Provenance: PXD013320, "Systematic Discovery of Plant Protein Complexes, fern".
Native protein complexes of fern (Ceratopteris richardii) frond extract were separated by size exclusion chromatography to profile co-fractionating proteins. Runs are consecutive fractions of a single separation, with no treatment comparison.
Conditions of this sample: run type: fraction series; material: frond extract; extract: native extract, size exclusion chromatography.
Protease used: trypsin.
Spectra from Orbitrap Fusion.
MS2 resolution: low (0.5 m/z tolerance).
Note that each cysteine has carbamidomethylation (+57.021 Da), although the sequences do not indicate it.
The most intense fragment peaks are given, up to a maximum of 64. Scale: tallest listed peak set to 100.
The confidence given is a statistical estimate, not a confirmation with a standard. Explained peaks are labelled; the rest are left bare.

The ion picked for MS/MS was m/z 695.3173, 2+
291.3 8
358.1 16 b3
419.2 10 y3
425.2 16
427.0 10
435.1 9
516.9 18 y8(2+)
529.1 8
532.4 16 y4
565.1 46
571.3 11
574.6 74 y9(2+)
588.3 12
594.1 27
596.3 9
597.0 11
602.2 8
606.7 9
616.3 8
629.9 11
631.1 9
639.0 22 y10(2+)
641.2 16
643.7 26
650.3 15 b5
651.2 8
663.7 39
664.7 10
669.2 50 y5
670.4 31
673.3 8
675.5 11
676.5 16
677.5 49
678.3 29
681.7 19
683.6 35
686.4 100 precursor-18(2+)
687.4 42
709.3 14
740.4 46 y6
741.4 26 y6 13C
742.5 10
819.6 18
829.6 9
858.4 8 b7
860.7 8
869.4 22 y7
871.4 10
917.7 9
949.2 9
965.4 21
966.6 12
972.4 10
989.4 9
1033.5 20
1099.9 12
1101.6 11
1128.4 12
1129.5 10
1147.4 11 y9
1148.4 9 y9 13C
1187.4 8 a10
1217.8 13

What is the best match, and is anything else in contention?
LEDYEAHLEDR (near certain, 99%)

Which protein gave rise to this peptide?
Thioredoxin domain-containing protein (KP509_31G065000, A0A8T2R0Z6), residues 112 to 122.

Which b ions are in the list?
b3, b5 and b7.

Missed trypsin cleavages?
There are none.